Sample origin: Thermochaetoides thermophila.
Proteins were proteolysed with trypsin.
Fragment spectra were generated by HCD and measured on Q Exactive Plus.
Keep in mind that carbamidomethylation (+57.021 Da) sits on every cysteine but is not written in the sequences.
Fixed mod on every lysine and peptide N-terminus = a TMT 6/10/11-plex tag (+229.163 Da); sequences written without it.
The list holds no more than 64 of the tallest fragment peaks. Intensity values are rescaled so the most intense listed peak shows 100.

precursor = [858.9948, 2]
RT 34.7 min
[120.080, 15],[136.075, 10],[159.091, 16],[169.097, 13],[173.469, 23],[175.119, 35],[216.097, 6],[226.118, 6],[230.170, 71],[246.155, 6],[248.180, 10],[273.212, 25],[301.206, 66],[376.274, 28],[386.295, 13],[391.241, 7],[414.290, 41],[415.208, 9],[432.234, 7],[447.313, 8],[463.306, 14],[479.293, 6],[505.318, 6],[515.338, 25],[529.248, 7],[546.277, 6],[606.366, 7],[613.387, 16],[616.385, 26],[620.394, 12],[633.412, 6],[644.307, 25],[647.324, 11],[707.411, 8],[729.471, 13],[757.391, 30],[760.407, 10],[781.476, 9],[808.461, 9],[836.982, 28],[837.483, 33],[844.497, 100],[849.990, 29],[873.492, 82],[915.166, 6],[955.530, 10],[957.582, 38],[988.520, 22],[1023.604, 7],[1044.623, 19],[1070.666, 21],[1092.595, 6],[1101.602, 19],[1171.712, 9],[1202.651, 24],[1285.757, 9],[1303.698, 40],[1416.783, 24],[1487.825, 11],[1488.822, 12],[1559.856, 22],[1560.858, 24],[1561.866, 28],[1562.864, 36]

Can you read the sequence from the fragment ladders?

Neutral precursor mass: 1715.975 Da, from m/z 858.9948 at charge 2+.

y ions read from the C-terminal end; the starting point is water plus a proton (19.018):
y1 175.119: +156.101 = R
y2 246.155: +71.036 = A
y3 432.234: +186.079 = W
y4 546.277: +114.043 = N
y5 647.324: +101.047 = T
y6 760.407: +113.083 = L/I
y7 873.492: +113.085 = L/I
y8 988.520: +115.028 = D
y9 1101.602: +113.082 = L/I
y10 1202.651: +101.049 = T
y11 1303.698: +101.047 = T
y12 1416.783: +113.085 = L/I
Remainder from the last y ion to MH+: 300.20 = A with the terminal +229.16

Starting from a proton (1.007), the b series reads from the N-terminus:
b1 301.206: +300.199 = A with the terminal +229.16
b2 414.290: +113.084 = L/I
b3 515.338: +101.048 = T
b4 616.385: +101.047 = T
b5 729.471: +113.086 = L/I
b6 844.497: +115.026 = D
b7 957.582: +113.085 = L/I
b8 1070.666: +113.084 = L/I
b9 1171.712: +101.046 = T
b10 1285.757: +114.045 = N
End of the b ladder to MH+ - H2O: 413.21 = a stretch of undetermined residues

The spectrum is assigned to ALTTLDIITNWAR, calculated mass 1715.977 Da. The steps do not tell L from I, so the letters chosen there are not shown by the ladders.

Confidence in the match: 99%
Peak assignments:
844.50,b6
873.49,y7
230.17,tag ion
301.21,b1
414.29,b2
1303.70,y11
957.58,b7
175.12,y1
849.99,prec-H2O^2
616.39,b4
273.21,a1
515.34,b3
1416.78,y12
1202.65,y10
988.52,y8
1070.67,b8
1101.60,y9
159.09,W immonium
386.30,a2
729.47,b5
647.32,y5
760.41,y6
415.21,y3-NH3
1171.71,b9
1285.76,b10
432.23,y3
529.25,y4-NH3
246.16,y2
546.28,y4
216.10,int(TN)